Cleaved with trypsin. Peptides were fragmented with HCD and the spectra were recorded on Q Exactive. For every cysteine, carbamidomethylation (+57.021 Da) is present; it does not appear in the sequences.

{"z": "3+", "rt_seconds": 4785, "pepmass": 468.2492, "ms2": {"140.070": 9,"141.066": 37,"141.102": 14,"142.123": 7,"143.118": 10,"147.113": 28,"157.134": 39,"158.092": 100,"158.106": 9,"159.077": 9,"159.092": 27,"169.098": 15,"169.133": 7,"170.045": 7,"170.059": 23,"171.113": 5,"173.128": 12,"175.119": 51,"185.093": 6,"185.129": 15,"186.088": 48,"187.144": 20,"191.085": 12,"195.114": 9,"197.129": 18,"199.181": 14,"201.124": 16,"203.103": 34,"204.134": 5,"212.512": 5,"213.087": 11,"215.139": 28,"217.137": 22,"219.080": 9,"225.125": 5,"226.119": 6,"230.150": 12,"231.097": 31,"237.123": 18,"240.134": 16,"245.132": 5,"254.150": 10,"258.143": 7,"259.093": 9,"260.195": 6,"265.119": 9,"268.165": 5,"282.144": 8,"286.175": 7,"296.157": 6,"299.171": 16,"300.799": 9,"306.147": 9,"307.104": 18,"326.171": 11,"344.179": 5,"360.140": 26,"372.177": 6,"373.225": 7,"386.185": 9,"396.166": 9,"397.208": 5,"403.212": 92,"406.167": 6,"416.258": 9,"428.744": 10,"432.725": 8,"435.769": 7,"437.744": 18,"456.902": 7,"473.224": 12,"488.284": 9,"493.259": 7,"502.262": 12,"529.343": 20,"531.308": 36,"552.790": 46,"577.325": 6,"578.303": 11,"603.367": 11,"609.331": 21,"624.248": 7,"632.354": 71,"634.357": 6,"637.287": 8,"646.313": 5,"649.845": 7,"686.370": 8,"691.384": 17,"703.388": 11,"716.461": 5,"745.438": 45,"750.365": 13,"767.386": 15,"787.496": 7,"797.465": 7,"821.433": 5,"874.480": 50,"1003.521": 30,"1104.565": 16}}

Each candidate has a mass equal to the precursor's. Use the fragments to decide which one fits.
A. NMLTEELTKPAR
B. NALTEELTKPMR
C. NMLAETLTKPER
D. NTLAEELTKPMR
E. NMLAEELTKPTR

The answer is B. In terms of matched b and y ions, the counts are 1 for A, 15 for B, 1 for C, 10 for D and 2 for E.

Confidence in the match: 99%
Annotation: 157.134 [internal AL-CO], 158.092 [a2], 175.119 [y1], 185.129 [internal AL], 186.088 [b2], 187.144 [internal LT-CO], 197.129 [internal LT-H2O], 203.103 [internal TE-CO], 213.087 [internal TE-H2O], 215.139 [internal LT], 230.150 [internal TK], 231.097 [internal TE], 259.093 [internal EE], 268.165 [internal ALT-H2O], 282.144 [b3-NH3], 286.175 [internal ALT], 299.171 [b3], 326.171 [internal LTE-H2O], 344.179 [internal LTE], 360.140 [internal TEE], 372.177 [internal EEL], 373.225 [y6++], 386.185 [y3-NH3], 403.212 [y3], 437.744 [y7++], 473.224 [internal LTEE], 493.259 [y8-H2O++], 502.262 [y8++], 531.308 [y4], 552.790 [y9++], 609.331 [y10++], 632.354 [y5], 745.438 [y6], 874.480 [y7], 1003.521 [y8], 1104.565 [y9]